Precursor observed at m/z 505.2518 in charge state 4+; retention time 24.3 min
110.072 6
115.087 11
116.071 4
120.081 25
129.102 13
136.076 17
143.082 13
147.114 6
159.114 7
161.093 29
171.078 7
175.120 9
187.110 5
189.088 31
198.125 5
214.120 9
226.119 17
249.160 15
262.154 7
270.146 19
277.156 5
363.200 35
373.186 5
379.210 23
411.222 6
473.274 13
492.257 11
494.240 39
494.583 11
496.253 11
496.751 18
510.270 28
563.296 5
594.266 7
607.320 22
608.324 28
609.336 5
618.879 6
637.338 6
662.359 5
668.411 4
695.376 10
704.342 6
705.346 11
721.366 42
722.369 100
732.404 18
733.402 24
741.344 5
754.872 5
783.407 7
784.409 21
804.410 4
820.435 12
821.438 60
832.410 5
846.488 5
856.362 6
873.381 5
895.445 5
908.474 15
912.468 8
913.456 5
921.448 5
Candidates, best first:
- AAAHGADFDKLAEGT[Dehydrated]AFTSR 0.70
Precursor neutral mass: 2016.978 Da
Ions assigned:
m/z 175.12: y1
m/z 262.15: y2
m/z 363.20: y3
m/z 510.27: y4
m/z 721.37: y7
m/z 921.45: y9
m/z 143.08: b2
m/z 214.12: b3
m/z 594.27: b7
m/z 856.36: b9
m/z 492.26: y4-18
m/z 563.30: y5-18
m/z 704.34: y7-17
m/z 115.09: a2
m/z 110.07: imm H
m/z 120.08: imm F

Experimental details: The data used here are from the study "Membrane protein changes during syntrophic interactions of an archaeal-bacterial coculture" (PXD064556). The study covers Nitratidesulfovibrio vulgaris str. Hildenborough and Methanococcus maripaludis S2. Sample details: material: whole cells; medium: CCMA medium, anaerobic, 37 °C; time: stationary phase. Enzymatic digestion was performed using trypsin. Instrument: Orbitrap Exploris 480; fragmentation: HCD.